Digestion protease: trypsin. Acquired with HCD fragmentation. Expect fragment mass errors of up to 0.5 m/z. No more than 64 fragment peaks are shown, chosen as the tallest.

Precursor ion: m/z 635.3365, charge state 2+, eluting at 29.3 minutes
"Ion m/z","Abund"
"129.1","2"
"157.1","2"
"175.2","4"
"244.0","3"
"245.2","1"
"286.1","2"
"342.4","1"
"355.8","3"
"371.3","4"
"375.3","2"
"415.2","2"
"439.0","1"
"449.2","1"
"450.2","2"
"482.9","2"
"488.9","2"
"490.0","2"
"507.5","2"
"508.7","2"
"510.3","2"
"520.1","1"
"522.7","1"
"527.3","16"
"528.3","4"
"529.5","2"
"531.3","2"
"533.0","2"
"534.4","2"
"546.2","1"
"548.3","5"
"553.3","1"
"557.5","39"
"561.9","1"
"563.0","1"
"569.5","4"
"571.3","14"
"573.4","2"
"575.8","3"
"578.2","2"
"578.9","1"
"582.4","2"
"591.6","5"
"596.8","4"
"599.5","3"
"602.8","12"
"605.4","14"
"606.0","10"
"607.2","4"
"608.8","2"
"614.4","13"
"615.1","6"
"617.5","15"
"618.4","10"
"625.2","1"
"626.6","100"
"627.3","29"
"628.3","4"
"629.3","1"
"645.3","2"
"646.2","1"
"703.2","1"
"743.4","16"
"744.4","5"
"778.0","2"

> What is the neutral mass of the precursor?
1268.658 Da, where the mass equals 2 times (m/z − 1.00728).

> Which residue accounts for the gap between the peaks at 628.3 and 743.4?
The gap comes to 115.1. The residue that fits is aspartate (D), residue mass 115.0.

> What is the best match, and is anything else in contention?
REEVNDRPVR
Confidence in the match: 0.99

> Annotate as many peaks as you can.
157.1 -> y1-H2O; 175.2 -> y1; 286.1 -> b2; 371.3 -> y3; 415.2 -> b3; 510.3 -> y4-NH3; 527.3 -> y4; 528.3 -> y4 13C; 557.5 -> y9^2; 626.6 -> precursor-H2O^2; 628.3 -> b5; 629.3 -> b5 13C; 743.4 -> b6; 744.4 -> b6 13C

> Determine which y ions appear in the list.
y1, y3, y4 and y9.

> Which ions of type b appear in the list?
b2, b3, b5 and b6.

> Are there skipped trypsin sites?
Number missed: 1, directly after R1.